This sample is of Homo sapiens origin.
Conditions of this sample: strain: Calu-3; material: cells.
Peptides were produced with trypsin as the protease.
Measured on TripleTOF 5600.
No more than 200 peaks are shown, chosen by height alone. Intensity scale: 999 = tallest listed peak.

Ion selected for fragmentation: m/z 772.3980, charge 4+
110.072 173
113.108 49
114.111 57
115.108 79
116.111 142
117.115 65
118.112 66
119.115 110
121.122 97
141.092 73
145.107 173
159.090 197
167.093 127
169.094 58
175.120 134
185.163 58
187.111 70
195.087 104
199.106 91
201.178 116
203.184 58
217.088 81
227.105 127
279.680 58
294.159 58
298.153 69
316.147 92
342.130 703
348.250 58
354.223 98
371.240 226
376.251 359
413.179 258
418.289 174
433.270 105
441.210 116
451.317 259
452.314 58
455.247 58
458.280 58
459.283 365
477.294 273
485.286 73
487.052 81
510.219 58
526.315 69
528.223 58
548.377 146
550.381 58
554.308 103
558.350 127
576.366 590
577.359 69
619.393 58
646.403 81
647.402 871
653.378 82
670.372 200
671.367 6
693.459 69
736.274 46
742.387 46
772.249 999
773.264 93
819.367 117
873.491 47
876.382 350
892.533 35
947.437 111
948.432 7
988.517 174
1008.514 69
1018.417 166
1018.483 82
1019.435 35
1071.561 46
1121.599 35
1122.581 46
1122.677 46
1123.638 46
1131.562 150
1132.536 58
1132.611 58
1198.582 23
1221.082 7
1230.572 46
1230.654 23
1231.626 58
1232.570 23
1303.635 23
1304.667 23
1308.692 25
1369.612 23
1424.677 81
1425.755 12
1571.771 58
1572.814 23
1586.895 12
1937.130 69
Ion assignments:
175.120 → y(1)
371.240 → y(3)
485.286 → y(4)
670.372 → y(6)
819.367 → y(7)
876.382 → y(8)
947.437 → y(9)
1131.562 → y(11)
1424.677 → y(14)
1571.771 → y(15)
376.251 → b(1)
477.294 → b(2)
576.366 → b(3)
647.402 → b(4)
873.491 → b(6)
988.517 → b(7)
459.283 → b(2)-H2O
558.350 → b(3)-H2O
348.250 → a(1)
548.377 → a(3)
167.093 → internal GH-CO
195.087 → internal GH
227.105 → internal PE
294.159 → internal GHV
342.130 → internal PED
110.072 → imm H
113.108 → reporter ion
114.111 → reporter ion
115.108 → reporter ion
116.111 → reporter ion
117.115 → reporter ion
118.112 → reporter ion
119.115 → reporter ion
121.122 → reporter ion
948.432 → y(9) 13C
First choice: [+304.2054]-ATVAPEDVSEVIFGHVLAAGC[+45.9877]GQNPVR - 0.99
Elemental formula: C127[13C]7H216N37[15N]O41S2; Precursor error: -0.1 ppm; Bonds covered: 16 of 26; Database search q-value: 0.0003; Organism: Homo sapiens; Precursor neutral mass: 3085.563 Da; Order not shown by the fragments: P5-E6, V8-I12, G14-V16, L17-A18, G22-Q23, P25-V26